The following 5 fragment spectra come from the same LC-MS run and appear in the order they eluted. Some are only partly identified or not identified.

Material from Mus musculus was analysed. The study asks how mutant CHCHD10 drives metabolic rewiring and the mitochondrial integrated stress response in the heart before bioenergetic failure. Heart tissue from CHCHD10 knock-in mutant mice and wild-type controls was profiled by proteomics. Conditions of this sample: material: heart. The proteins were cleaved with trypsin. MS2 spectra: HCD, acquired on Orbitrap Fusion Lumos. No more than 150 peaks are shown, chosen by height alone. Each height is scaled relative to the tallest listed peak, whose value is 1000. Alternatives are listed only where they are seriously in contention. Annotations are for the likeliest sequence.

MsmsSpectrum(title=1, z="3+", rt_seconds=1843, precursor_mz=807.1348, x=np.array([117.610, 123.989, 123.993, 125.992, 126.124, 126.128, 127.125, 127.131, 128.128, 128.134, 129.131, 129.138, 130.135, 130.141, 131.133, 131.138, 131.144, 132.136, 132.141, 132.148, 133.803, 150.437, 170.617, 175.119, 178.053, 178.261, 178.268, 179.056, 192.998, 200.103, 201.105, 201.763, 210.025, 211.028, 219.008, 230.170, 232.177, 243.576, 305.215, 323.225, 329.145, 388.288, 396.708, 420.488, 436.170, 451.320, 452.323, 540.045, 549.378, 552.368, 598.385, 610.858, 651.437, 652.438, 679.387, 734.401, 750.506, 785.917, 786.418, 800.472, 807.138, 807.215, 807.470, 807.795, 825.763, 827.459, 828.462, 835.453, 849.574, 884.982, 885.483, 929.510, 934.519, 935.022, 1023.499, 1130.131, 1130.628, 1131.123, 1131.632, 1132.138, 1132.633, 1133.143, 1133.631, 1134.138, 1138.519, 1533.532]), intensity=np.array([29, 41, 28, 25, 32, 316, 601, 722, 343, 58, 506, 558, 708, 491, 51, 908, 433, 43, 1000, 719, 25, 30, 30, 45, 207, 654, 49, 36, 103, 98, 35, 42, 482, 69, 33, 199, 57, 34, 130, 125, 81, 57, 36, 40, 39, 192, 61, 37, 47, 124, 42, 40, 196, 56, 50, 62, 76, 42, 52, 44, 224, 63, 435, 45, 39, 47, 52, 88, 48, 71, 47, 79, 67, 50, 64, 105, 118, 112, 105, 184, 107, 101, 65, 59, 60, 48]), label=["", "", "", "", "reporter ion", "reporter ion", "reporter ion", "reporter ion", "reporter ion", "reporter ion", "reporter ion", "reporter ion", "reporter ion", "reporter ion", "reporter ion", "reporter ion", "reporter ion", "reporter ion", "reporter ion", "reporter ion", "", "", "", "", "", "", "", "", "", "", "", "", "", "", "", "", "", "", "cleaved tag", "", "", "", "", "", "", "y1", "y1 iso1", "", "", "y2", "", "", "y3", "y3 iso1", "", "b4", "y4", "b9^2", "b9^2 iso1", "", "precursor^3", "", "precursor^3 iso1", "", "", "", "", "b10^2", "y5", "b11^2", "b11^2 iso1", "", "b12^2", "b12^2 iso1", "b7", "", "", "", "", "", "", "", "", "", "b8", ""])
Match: K[TMTpro]GEDSSDDK[TMTpro]VVVTK[TMTpro] [65%] / [TMTpro]-KGEDSSDDK[TMTpro]VVVTK[TMTpro] [35%]
Localization is not certain.

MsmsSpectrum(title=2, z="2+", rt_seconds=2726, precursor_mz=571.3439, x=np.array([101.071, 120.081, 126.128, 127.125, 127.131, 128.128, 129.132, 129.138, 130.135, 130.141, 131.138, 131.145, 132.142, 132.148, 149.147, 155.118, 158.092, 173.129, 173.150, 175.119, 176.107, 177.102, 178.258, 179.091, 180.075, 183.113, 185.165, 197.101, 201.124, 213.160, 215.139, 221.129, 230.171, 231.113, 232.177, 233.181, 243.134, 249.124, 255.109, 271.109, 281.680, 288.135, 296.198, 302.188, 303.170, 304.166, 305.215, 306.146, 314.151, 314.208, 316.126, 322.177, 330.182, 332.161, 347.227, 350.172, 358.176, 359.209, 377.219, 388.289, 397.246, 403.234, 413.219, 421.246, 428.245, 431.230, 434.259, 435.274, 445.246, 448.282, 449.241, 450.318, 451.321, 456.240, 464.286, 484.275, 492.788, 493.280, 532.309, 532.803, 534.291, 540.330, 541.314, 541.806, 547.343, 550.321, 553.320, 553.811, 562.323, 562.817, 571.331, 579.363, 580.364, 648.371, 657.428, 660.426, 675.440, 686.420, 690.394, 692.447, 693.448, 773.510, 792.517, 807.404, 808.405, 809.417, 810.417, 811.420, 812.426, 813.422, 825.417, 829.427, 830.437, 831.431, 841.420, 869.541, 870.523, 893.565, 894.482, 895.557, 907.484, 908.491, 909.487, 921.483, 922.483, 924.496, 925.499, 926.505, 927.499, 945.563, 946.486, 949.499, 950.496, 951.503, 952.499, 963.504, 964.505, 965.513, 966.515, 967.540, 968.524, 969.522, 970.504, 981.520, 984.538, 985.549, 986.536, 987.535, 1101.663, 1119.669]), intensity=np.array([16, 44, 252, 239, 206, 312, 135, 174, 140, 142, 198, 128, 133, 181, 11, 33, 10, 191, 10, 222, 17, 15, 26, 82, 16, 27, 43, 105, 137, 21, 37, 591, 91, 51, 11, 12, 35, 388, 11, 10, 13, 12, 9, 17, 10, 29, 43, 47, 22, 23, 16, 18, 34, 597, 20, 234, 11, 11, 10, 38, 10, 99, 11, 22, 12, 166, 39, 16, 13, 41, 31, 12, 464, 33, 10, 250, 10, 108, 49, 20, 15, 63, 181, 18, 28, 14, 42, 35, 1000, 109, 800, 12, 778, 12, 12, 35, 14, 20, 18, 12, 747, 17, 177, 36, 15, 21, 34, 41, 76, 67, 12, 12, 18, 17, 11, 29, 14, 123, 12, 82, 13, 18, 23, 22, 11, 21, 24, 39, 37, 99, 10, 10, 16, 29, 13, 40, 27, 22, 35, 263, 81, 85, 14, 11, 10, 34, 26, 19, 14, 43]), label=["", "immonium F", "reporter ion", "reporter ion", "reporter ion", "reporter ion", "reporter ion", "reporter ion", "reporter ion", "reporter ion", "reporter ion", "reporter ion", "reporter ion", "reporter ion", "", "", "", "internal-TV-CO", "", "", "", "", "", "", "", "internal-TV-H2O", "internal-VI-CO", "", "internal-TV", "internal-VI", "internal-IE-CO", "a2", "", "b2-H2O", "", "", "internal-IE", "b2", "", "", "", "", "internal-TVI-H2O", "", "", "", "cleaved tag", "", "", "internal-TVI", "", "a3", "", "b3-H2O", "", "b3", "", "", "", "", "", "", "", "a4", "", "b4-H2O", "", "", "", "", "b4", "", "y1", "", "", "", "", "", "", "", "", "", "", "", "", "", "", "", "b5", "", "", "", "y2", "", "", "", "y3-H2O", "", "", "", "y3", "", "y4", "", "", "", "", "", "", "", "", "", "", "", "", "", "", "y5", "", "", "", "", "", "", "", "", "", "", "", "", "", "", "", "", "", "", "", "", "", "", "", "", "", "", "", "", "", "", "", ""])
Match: TFTVIEK[TMTpro] [95%]
Modifications: a TMTpro tag on K7
Monoisotopic mass: 1140.6715 Da
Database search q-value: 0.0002

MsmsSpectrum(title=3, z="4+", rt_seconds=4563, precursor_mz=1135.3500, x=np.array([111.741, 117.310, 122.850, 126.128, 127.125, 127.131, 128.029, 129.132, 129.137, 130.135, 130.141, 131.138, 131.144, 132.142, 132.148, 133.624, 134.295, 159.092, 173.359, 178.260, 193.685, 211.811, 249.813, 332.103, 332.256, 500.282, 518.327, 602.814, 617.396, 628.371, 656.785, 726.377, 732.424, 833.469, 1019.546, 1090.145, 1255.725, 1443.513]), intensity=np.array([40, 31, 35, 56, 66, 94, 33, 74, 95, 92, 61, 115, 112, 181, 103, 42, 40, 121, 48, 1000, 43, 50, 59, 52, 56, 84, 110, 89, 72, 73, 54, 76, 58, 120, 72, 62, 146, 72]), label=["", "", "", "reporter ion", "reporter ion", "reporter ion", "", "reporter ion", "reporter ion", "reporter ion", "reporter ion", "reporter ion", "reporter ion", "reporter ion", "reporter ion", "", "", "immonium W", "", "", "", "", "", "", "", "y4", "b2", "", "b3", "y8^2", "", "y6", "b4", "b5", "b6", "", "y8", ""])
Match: [TMTpro]-NVVDTWNASEQESVFQSPEPWK[TMTpro]DPK[TMTpro]PEPVER picked at isotope +1 [85%]
Modifications: a TMTpro tag on the N-terminus, a TMTpro tag on K22 and a TMTpro tag on K25
Monoisotopic mass: 4536.3383 Da
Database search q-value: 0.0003

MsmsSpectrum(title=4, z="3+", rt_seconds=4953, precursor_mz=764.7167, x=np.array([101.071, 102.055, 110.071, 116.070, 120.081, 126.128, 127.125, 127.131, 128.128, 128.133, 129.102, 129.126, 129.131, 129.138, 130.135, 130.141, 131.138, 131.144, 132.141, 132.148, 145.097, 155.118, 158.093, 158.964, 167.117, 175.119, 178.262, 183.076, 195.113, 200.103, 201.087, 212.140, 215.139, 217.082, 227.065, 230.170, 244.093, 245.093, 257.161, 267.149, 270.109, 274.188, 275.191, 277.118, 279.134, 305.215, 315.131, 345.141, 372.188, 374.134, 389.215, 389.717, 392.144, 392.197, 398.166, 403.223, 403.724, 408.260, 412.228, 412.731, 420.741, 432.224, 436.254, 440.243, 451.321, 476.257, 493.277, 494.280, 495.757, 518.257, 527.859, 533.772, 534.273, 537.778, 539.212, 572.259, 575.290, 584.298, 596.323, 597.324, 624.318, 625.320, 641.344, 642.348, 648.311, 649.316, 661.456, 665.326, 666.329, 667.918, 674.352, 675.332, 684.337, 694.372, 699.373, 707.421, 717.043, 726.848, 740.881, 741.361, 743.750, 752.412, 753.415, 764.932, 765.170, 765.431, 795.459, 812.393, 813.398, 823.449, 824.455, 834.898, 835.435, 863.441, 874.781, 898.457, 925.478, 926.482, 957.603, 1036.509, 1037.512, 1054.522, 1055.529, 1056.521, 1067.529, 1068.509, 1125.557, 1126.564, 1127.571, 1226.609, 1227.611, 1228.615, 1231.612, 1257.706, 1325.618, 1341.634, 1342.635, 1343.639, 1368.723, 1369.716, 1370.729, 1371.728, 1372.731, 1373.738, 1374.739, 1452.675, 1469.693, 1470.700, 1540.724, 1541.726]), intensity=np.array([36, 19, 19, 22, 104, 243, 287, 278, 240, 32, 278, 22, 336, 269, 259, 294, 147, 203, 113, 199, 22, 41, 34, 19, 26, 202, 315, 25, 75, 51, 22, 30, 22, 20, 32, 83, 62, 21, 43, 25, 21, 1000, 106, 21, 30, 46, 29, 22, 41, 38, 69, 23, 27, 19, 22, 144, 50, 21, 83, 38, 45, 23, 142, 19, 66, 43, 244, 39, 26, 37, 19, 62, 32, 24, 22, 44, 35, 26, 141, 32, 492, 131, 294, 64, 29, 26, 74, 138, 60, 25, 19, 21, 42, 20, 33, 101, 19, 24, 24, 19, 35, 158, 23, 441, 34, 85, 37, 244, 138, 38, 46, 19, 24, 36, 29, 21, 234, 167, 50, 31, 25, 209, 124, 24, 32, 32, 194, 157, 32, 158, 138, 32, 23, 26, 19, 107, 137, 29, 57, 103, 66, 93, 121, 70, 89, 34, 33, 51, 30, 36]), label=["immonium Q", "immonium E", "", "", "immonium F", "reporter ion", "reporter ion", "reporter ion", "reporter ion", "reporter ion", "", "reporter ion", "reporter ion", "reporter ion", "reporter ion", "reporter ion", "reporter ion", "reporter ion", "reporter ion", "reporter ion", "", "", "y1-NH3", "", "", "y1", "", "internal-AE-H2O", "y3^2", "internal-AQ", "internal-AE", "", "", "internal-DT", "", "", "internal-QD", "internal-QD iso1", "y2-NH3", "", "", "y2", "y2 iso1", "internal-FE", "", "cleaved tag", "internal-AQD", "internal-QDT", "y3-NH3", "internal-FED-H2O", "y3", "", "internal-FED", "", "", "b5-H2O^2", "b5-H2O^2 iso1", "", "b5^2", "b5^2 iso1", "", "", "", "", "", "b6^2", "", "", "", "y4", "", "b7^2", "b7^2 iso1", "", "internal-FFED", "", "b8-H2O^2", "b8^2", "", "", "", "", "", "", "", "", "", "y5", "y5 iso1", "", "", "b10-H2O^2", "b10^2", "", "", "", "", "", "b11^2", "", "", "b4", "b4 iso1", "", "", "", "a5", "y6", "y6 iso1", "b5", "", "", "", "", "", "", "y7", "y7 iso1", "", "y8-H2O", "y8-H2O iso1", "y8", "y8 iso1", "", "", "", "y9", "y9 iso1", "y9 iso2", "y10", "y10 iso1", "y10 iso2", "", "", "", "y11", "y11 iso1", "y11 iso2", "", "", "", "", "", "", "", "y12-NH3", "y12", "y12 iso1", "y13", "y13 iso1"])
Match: MGMK[TMTpro]AQDTAELFFEDVR [99%]
Modifications: a TMTpro tag on K4
Monoisotopic mass: 2291.1251 Da
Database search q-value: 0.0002

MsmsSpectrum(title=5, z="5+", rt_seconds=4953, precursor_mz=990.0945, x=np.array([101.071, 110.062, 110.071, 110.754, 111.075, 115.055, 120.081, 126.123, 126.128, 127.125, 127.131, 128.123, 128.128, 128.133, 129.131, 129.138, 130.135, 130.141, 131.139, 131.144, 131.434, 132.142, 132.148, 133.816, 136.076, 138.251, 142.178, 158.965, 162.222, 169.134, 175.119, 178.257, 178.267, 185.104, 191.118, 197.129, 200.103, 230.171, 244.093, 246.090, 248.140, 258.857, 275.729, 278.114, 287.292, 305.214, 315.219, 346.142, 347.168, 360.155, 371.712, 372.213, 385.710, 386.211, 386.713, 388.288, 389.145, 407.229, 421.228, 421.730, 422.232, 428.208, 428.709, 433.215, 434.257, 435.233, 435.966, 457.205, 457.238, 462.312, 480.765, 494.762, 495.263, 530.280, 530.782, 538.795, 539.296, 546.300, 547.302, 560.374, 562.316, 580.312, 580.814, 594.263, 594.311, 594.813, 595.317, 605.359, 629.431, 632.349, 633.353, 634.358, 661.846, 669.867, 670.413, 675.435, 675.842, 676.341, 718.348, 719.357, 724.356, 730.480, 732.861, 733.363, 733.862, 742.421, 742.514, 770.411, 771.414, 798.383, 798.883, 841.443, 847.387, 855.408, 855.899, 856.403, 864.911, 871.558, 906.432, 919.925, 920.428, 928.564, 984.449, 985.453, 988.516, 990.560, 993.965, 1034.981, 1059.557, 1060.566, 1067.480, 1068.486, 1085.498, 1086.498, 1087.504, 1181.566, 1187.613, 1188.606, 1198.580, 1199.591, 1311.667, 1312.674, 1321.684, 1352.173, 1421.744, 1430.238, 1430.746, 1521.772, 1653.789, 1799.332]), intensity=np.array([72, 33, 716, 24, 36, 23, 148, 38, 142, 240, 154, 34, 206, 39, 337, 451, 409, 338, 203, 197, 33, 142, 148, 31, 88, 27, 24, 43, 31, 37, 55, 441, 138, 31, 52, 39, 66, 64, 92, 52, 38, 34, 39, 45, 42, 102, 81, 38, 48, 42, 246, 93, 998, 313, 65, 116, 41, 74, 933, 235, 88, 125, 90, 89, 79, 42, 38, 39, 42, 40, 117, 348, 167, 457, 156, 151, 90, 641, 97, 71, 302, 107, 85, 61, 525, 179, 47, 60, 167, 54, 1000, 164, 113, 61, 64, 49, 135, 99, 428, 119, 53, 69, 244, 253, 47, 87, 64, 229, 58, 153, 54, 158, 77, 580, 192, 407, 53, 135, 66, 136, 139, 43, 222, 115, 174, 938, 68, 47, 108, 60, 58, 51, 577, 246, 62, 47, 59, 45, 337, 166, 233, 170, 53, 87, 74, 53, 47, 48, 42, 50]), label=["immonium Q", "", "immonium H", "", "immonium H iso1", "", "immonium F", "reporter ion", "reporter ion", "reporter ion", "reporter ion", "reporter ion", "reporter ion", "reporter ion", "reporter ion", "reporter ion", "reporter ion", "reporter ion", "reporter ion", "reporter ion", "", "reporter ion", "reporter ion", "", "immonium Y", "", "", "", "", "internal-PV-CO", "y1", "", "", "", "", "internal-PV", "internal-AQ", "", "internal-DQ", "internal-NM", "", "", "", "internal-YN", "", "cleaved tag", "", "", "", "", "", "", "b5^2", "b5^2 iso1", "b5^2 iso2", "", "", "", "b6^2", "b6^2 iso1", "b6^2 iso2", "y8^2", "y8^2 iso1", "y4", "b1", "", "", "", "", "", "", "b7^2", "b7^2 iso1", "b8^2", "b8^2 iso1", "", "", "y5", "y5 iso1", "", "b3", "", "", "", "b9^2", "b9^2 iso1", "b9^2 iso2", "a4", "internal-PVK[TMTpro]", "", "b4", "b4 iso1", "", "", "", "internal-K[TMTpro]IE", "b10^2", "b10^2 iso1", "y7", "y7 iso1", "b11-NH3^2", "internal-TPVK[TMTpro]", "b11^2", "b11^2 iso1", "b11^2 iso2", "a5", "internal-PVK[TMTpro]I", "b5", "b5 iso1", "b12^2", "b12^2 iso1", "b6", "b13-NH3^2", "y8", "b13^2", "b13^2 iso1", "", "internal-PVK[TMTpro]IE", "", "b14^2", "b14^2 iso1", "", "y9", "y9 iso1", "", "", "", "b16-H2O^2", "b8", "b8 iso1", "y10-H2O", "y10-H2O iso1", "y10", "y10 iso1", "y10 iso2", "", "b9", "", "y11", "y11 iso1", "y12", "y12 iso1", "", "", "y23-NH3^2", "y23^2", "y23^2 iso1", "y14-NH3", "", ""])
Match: [TMTpro]-EGAAHAFAQYNMDQFTPVK[TMTpro]IEGYDDQVLITEHGDLGNSR picked at isotope +1 [98%]
Modifications: a TMTpro tag on the N-terminus and a TMTpro tag on K19
Monoisotopic mass: 4944.4274 Da
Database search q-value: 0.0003